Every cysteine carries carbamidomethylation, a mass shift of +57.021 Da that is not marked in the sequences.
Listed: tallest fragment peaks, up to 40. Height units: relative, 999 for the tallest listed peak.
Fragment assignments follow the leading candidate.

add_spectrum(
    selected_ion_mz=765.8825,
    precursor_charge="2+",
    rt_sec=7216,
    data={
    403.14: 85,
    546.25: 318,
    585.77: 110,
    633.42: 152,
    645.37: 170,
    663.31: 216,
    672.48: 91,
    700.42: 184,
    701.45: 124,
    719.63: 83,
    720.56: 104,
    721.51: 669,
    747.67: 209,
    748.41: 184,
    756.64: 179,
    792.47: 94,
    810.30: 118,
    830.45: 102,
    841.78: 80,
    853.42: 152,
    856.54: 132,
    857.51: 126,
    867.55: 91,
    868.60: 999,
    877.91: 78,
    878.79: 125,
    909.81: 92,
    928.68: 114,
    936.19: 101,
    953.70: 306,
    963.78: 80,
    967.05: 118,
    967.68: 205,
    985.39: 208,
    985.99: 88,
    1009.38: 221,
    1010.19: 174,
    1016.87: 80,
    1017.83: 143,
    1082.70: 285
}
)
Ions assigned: y7 = 721.51 | y8 = 868.60 | y9 = 967.68 | y10 = 1082.70 | b6 = 663.31 | b7 = 810.30 | b5-H2O = 546.25 | b6-H2O = 645.37 | b7-H2O = 792.47
Best candidate: EDGFDVFPVAEAVK[Label:13C(6)15N(2)]
Posterior probability: 0.90
Alternatives: none found
Elemental formula: C64[13C]6H103N13[15N]2O23; Monoisotopic mass: 1529.7493 Da; Error: +0.7 ppm; Bonds covered: 4 of 13; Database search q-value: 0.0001; Protein's organism: Staphylococcus aureus; Order not shown by the fragments: E1-F4, P8-K14

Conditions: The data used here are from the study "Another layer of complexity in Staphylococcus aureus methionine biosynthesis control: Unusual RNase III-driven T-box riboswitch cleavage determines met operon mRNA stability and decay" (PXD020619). Taxon: Staphylococcus aureus subsp. aureus str. Newman. The digest was prepared with trypsin. Precursor fragmentation: CID. The fragment scans are low resolution (about ±0.5 m/z).